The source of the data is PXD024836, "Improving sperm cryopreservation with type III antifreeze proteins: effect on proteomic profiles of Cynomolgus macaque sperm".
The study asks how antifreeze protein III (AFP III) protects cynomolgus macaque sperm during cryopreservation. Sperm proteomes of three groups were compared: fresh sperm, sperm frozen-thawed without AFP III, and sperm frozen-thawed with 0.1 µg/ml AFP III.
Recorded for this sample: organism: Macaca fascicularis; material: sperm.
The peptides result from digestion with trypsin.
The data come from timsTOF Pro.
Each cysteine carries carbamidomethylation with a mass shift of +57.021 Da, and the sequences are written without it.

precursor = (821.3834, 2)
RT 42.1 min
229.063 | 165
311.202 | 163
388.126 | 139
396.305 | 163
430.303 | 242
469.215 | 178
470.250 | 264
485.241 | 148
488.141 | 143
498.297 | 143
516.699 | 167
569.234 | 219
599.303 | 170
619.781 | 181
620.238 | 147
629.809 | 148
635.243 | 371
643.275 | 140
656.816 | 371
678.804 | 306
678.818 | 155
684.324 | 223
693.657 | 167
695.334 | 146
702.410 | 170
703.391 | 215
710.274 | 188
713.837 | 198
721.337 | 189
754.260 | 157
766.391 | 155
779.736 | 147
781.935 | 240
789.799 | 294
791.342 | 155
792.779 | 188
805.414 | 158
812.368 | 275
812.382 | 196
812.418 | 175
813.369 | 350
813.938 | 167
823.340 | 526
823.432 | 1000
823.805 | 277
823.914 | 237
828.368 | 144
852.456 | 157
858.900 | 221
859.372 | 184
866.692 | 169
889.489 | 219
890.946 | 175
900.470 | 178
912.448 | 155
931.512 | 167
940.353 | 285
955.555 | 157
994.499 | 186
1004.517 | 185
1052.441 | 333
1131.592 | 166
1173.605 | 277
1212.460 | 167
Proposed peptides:
1) AEEGNHDWICGILK | 99%
Molecular formula: C71H108N20O23S
Intensity explained: 17%
Bond coverage: 7 of 13
Order not fixed by the main ion series: A1-E2, G4-H6, W8-I9, I12-K14
Annotation:
ion	m/z
y4	430.303
b6-H2O	620.238
b11(2+)	635.243
y11(2+)	656.816
y12(2+)	721.337
precursor-H2O(2+)	812.382
y7	889.489
y8	1004.517
b9	1052.441
b10	1212.460